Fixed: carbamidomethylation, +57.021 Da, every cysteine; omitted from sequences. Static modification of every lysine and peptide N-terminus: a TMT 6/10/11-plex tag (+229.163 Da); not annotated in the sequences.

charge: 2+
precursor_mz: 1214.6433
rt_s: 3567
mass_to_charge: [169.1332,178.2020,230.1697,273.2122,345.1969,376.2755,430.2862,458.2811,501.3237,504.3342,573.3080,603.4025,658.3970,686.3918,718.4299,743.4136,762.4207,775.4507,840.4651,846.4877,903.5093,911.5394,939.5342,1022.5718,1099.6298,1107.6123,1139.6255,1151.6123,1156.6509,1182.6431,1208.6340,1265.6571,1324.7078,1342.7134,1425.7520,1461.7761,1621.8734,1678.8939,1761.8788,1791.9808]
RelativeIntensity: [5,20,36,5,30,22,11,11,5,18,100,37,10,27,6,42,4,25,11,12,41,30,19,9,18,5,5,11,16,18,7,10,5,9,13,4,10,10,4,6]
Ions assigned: y1 +K = 376.2755 | y2 +Q = 504.3342 | y3 +V = 603.4025 | y4 +D = 718.4299 | y5 +G = 775.4507 | y6 +A = 846.4877 | y7 +G = 903.5093 | y9 +PV = 1099.6298 | y10 +G = 1156.6509 | y12 +EG = 1342.7134 | b1 +D = 345.1969 | b2 +I = 458.2811 | b3 +D = 573.3080 | b4 +L = 686.3918 | b5 +G = 743.4136 | b6 +P = 840.4651 | b7 +V = 939.5342 | y10-NH3 = 1139.6255 | y12-H2O = 1324.7078 | y13-CH4SO = 1425.7520 | y15-CH4SO = 1621.8734 | y16-CH4SO = 1678.8939 | y17-CH4SO = 1791.9808 | b8-CH4SO = 1022.5718 | b9-CH4SO = 1151.6123 | b10-CH4SO = 1208.6340 | b11-CH4SO = 1265.6571 | b13-CH4SO = 1461.7761 | b17-CH4SO = 1761.8788 | a2 = 430.2862 | a4 = 658.3970 | a7 = 911.5394 | parent-CH4SO++ = 1182.6431 | intact tag = 230.1697
Hits: {"DIDLGPVM[+15.9949]EGGPVGAGDVQK": "near certain"}
Mods: oxidation on M8; Share of listed intensity explained: 94%; Protein: Transport and Golgi organization protein 1 homolog (Mia3, Q8BI84); Location: 1135-1154; Species: Mus musculus; Neutral mass: 2427.272 Da

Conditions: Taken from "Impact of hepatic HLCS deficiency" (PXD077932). The sample under study is from Mus musculus. Sample conditions: run type: fraction series; material: liver; genotype: Hlcs floxed; time: 24 h fasted; tmt mix: eGFP-injected control and iCre-injected Hlcs liver knockout; fraction: 16. Proteins were digested with trypsin. Spectra were acquired by HCD fragmentation; the instrument was Orbitrap Fusion Lumos.